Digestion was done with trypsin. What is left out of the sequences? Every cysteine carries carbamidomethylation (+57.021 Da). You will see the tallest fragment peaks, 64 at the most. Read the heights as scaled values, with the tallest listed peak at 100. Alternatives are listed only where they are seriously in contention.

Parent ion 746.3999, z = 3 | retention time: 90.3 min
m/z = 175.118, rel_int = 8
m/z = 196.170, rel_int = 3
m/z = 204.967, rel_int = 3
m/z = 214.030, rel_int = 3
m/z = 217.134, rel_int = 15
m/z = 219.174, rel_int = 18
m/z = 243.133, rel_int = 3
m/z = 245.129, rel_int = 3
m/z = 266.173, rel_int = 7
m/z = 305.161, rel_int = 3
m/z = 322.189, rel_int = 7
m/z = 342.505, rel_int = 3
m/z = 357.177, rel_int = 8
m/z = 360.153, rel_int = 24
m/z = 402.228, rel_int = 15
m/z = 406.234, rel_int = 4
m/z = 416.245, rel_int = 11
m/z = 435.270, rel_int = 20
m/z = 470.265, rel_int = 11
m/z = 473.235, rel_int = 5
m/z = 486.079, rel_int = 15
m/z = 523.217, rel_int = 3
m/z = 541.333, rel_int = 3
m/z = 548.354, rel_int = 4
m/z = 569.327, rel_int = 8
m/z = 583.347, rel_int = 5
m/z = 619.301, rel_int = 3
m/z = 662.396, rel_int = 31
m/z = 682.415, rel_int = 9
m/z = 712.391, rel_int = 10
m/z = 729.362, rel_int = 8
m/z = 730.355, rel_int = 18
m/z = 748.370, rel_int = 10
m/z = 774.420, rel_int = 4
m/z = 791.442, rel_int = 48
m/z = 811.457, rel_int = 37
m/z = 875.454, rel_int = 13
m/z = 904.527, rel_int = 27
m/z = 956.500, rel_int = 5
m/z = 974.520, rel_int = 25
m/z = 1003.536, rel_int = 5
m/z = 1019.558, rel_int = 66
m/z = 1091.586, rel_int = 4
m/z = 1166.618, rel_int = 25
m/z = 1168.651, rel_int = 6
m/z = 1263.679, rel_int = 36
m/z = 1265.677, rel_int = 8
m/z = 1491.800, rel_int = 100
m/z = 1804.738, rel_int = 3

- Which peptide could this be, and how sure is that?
  VPTTGIIEYPFDLENIIFR, 99%

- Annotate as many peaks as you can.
  175.118 is y1; 217.134 is internal PF-CO; 243.133 is internal IE; 245.129 is internal PF; 266.173 is y4-NH3^2+; 305.161 is y2-NH3; 322.189 is y2; 357.177 is internal LEN; 360.153 is internal PFD; 435.270 is y3; 523.217 is internal YPFD; 541.333 is a6; 548.354 is y4; 569.327 is b6; 583.347 is internal PTTGII; 662.396 is y5; 682.415 is b7; 774.420 is y6-NH3; 791.442 is y6; 811.457 is b8; 904.527 is y7; 956.500 is b9-H2O; 974.520 is b9; 1019.558 is y8; 1166.618 is y9; 1263.679 is y10